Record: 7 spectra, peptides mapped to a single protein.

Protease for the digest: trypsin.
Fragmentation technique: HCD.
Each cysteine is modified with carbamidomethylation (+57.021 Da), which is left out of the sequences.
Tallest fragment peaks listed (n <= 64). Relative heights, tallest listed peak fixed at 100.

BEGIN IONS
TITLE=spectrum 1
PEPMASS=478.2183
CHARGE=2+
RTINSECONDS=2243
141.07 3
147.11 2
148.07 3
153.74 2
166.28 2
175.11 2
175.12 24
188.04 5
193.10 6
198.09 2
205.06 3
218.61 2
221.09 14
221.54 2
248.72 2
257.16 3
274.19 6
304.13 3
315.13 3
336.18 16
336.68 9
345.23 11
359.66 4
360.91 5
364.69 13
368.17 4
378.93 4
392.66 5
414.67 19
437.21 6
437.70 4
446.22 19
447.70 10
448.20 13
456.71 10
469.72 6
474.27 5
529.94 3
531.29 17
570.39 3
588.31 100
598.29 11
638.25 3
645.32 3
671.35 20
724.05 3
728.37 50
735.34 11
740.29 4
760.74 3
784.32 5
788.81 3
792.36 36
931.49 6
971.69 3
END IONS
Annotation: 175.12 y1+ +R, 274.19 y2+ +V, 345.23 y3+ +A, 474.27 y4+ +E, 531.29 y5+ +G, 588.31 y6+ +G, 735.34 y7+ +M(ox), 368.17 y7++, 792.36 y8+ +G, 221.09 b2+ +YG, 257.16 y2-NH3+, 671.35 y7-CH4SO+, 336.18 y7-CH4SO++, 359.66 y7-NH3++, 728.37 y8-CH4SO+, 304.13 b3-CH4SO+, 193.10 a2+, 446.22 prec-CH4SO++, 205.06 internal GM(ox), 315.13 internal GGEA
Sequences that fit:
1. YGM(ox)GGEAVR [99%]

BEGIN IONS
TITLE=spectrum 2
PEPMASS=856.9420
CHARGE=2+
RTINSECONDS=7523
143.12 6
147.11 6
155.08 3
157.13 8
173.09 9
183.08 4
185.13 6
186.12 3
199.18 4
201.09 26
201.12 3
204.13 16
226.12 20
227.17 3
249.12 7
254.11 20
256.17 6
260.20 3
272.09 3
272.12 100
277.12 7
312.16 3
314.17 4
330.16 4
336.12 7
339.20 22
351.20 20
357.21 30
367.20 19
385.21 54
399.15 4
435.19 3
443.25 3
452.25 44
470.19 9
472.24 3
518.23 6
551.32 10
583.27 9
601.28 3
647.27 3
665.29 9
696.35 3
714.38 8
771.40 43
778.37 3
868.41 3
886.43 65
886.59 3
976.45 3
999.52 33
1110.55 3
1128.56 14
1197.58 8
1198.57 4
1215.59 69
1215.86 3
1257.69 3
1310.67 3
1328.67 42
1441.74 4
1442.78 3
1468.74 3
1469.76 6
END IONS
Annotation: 147.11 y1+ +K, 204.13 y2+ +G, 351.20 y3+ +F, 452.25 y4+ +T, 551.32 y5+ +V, 771.40 y7+ +GY, 886.43 y8+ +D, 1128.56 y10+ +EI, 1215.59 y11+ +S, 1328.67 y12+ +I, 1441.74 y13+ +I, 201.09 b2+ +EA, 272.12 b3+ +A, 385.21 b4+ +I, 186.12 y2-H2O+, 868.41 y8-H2O+, 1110.55 y10-H2O+, 1197.58 y11-H2O+, 1198.57 y11-NH3+, 1310.67 y12-H2O+, 183.08 b2-H2O+, 254.11 b3-H2O+, 367.20 b4-H2O+, 696.35 b7-H2O+, 173.09 a2+, 357.21 a4+, 157.13 internal AI-CO, 185.13 internal AI, 199.18 internal II-CO, 201.12 internal IS, 227.17 internal II, 249.12 internal TF, 256.17 internal AAI, 312.16 internal ISE-H2O, 330.16 internal ISE, 336.12 internal DGY, 435.19 internal DGYV, 443.25 internal IISE
Sequences that fit:
1. EAAIISEIDGYVTFGK [99%]

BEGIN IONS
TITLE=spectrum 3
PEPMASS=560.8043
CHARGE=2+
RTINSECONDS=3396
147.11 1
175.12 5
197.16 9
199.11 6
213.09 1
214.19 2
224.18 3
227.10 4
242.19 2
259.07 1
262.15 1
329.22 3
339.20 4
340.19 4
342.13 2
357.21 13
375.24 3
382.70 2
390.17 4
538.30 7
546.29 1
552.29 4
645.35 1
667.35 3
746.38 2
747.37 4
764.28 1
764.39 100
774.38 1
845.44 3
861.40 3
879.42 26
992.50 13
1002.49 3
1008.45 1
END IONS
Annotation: 175.12 y1+ +R, 262.15 y2+ +S, 375.24 y3+ +L, 538.30 y4+ +Y, 667.35 y5+ +E, 764.39 y6+ +P, 382.70 y6++, 879.42 y7+ +D, 992.50 y8+ +I, 242.19 b2+ +KI, 357.21 b3+ +D, 747.37 y6-NH3+, 861.40 y7-H2O+, 224.18 b2-H2O+, 339.20 b3-H2O+, 340.19 b3-NH3+, 214.19 a2+, 329.22 a3+, 552.29 prec-NH3++, 199.11 internal PE-CO, 213.09 internal DP, 227.10 internal PE, 342.13 internal DPE, 390.17 internal PEY
Sequences that fit:
1. KIDPEYLSR [99%]

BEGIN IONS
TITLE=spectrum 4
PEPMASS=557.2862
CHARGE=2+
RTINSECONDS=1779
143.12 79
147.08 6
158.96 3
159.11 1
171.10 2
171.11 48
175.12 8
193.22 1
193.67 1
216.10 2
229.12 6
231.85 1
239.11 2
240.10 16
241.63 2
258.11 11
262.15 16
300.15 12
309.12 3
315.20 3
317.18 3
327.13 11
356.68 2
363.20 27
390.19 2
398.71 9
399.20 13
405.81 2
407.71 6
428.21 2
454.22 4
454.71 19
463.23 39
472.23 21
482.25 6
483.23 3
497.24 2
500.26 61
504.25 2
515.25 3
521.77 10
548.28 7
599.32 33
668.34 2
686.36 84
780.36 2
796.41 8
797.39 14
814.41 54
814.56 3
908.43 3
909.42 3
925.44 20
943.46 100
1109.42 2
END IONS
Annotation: 175.12 y1+ +R, 262.15 y2+ +S, 363.20 y3+ +T, 500.26 y4+ +H, 599.32 y5+ +V, 686.36 y6+ +S, 814.41 y7+ +Q, 407.71 y7++, 943.46 y8+ +E, 472.23 y8++, 521.77 y9++ +V, 171.11 b2+ +AV, 300.15 b3+ +E, 428.21 b4+ +Q, 515.25 b5+ +S, 482.25 y4-H2O+, 483.23 y4-NH3+, 668.34 y6-H2O+, 796.41 y7-H2O+, 797.39 y7-NH3+, 398.71 y7-H2O++, 399.20 y7-NH3++, 925.44 y8-H2O+, 463.23 y8-H2O++, 497.24 b5-H2O+, 143.12 a2+, 548.28 prec-H2O++, 216.10 internal QS, 229.12 internal VE, 239.11 internal HT, 240.10 internal EQ-H2O, 258.11 internal EQ
Sequences that fit:
1. AVEQSVHTSR [99%]

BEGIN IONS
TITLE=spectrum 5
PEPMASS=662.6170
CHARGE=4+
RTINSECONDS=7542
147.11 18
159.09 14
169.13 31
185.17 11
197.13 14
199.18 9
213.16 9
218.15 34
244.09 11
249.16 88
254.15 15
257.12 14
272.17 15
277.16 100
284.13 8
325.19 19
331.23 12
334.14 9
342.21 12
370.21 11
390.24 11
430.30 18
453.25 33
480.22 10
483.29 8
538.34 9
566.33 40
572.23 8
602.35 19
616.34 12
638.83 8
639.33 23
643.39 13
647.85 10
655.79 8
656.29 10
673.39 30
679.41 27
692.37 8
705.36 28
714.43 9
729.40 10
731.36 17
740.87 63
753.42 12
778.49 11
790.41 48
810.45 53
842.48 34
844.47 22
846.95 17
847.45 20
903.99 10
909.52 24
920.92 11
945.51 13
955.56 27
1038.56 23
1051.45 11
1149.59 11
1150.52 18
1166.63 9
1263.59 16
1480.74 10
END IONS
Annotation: 147.11 y1+ +K, 218.15 y2+ +A, 331.23 y3+ +I, 430.30 y4+ +V, 602.35 y6+ +GD, 673.39 y7+ +A, 810.45 y8+ +H, 909.52 y9+ +V, 1038.56 y10+ +E, 1166.63 y11+ +Q, 705.36 y13++ +DQ, 1480.74 y14+ +A, 740.87 y14++, 790.41 y15++ +V, 846.95 y16++ +L, 753.42 y22+++, 277.16 b2+ +YL, 390.24 b3+ +I, 643.39 b6+ +PVG, 842.48 b8+ +AQ, 955.56 b9+ +L, 1149.59 y11-NH3+, 638.83 y12-H2O++, 639.33 y12-NH3++, 249.16 a2+, 169.13 internal PV-CO, 185.17 internal LV-CO, 197.13 internal PV, 213.16 internal LV, 244.09 internal DQ, 254.15 internal PVG, 257.12 internal QQ, 325.19 internal PVGA, 370.21 internal GAQL, 453.25 internal PVGAQ, 566.33 internal PVGAQL, 847.45 y16++ M+1
Sequences that fit:
1. YLIPVGAQLLVADQQEVHAGDVIAK [99%]

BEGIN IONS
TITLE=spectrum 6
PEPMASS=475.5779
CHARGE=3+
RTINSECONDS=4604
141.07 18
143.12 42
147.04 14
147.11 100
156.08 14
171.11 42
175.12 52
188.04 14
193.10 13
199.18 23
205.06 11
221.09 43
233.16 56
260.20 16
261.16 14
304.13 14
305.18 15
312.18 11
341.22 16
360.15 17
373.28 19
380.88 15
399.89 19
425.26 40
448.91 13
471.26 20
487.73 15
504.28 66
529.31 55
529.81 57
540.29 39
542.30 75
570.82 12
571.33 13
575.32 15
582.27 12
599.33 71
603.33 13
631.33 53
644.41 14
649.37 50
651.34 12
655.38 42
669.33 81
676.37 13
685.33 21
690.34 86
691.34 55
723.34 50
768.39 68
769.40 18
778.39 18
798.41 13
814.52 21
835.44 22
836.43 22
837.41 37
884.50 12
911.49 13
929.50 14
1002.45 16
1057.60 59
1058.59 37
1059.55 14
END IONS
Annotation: 147.11 y1+ +K, 260.20 y2+ +L, 373.28 y3+ +L, 644.41 y5+ +RD, 814.52 y7+ +AV, 1057.60 y10+ +GGE, 529.31 y10++, 631.33 y12++ +GM(ox), 221.09 b2+ +YG, 599.33 y12-CH4SO++, 304.13 b3-CH4SO+, 193.10 a2+, 529.81 y10++ M+1
Sequences that fit:
1. YGM(ox)GGEAVRDLLK [99%]
Further peaks fit a co-eluting peptide: KGDVAAIVEDLHR, 3+, precursor 474.93. Ions: 175.12 y1+, 312.18 y2+, 425.26 y3+, 471.26 b5+, 540.29 y4+, 542.30 b6+, 655.38 b7+, 669.33 y5+

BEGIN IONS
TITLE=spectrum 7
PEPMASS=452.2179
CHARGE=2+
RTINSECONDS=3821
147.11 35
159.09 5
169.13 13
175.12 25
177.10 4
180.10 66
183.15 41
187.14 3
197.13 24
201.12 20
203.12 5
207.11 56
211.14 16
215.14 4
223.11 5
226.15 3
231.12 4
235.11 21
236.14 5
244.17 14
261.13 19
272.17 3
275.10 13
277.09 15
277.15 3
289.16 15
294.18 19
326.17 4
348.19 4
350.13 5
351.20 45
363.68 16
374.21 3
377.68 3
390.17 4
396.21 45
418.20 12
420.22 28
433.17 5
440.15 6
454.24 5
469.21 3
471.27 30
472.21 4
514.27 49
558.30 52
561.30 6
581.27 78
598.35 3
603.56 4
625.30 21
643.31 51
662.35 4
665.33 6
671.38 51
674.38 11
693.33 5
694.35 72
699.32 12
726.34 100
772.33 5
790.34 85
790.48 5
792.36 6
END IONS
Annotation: 147.11 y1+ +K, 294.18 y2+ +F, 351.20 y3+ +G, 514.27 y4+ +Y, 643.31 y5+ +E, 790.34 y6+ +M(ox), 261.13 b2+ +IM(ox), 390.17 b3+ +E, 625.30 y5-H2O+, 726.34 y6-CH4SO+, 772.33 y6-H2O+, 197.13 b2-CH4SO+, 326.17 b3-CH4SO+, 693.33 b6-CH4SO+, 420.22 prec-CH4SO++, 350.13 internal EYG, 440.15 internal M(ox)EY
Sequences that fit:
1. IM(ox)EYGFK [99%]

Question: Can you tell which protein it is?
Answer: DNA-directed RNA polymerase subunit beta' (rpoC, Q6MJ10, Bdellovibrio bacteriovorus).

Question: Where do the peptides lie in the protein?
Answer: YGMGGEAVR (178-186), YGMGGEAVRDLLK (178-190), KIDPEYLSR (191-199), IMEYGFK (611-617), AVEQSVHTSR (930-939), YLIPVGAQLLVADQQEVHAGDVIAK (1080-1104), EAAIISEIDGYVTFGK (1133-1148).

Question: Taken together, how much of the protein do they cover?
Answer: The peptides cover 80 of the 1375 residues, i.e. 6%.